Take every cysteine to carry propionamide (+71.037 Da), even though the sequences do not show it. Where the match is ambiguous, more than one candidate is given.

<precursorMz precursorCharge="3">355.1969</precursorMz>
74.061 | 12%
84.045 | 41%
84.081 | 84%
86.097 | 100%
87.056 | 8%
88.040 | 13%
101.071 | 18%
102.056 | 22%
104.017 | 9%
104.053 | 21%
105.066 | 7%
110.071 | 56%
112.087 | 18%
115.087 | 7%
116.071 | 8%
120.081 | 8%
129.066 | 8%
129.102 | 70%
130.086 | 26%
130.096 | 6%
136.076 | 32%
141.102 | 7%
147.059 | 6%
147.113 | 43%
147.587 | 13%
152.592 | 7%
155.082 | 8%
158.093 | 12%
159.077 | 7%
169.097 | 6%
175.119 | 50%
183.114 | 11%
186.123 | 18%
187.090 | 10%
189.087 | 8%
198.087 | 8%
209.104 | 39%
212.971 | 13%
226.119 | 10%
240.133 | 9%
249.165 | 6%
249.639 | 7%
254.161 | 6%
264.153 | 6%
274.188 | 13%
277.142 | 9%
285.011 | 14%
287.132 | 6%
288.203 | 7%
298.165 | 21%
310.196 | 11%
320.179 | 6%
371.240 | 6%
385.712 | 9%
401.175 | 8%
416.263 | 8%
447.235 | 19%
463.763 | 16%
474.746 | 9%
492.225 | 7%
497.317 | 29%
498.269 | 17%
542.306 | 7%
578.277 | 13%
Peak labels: y1+ (175.12), y2+ (288.20), y3+ (416.26), y6++ (385.71), y7++ (463.76), b2++ (147.59), y1-NH3+ (158.09), y4-H2O++ (264.15), b2-NH3+ (277.14), immonium E-H2O (84.05), immonium L/I (86.10), immonium Q (101.07), immonium E (102.06), immonium H (110.07), immonium R-NH3 (112.09)
Match: HRPQEQLR
Chance of being right: 99%
Modifications: none
Elemental formula: C44H74N18O13
Theoretical neutral mass: 1062.5683 Da
Precursor mass error: +0.6 ppm
Matched intensity: 34%
Protein: Guanylate cyclase (NPR1, E1BN71)
Location: 966-973
Precursor neutral mass: 1062.569 Da
Residues whose order the peaks leave open: P3-E5

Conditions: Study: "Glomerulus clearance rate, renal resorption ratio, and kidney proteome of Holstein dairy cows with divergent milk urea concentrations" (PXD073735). The sample is from Bos taurus. Conditions of this sample: strain: German Holstein; material: kidney cortex and medulla; medium: total mixed ration, 15% crude protein. For digestion, trypsin was used. Which instrument? Q Exactive HF.